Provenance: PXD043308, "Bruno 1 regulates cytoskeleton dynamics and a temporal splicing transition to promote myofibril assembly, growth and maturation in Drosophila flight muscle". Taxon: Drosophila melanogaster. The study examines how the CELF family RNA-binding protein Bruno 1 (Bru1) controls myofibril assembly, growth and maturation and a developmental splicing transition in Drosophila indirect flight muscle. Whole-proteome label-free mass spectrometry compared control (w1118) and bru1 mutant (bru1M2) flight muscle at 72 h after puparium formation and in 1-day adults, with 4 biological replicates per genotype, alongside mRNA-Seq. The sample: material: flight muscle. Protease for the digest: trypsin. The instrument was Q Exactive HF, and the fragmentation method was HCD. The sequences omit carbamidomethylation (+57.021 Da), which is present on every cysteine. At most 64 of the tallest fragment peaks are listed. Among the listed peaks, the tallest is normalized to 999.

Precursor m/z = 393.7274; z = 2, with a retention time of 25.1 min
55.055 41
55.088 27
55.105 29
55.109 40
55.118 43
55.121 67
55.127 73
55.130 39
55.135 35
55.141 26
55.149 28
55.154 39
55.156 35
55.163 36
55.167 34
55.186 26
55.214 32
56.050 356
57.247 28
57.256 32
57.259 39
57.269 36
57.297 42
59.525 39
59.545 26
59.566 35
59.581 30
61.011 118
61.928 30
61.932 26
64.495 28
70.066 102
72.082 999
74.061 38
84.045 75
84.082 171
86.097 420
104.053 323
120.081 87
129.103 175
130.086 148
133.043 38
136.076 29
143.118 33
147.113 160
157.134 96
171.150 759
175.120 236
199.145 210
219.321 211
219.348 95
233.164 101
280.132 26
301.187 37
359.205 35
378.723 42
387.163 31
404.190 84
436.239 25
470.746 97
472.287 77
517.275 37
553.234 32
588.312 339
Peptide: VVAINDR
Match probability: 0.85
Could also be: other (confidence 0.15)
Chemical formula: C33H59N11O11
Calculated mass: 785.4396 Da
Mass error: +0.9 ppm
Explained intensity: 45%
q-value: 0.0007
Measured neutral mass: 785.440 Da
Stretches of unproven order: N5-D6
Peak identities: 72.082 (imm V) | 171.150 (a2) | 86.097 (imm L/I) | 588.312 (y5) | 175.120 (y1) | 199.145 (b2) | 404.190 (y3) | 517.275 (y4) | 387.163 (y3-NH3)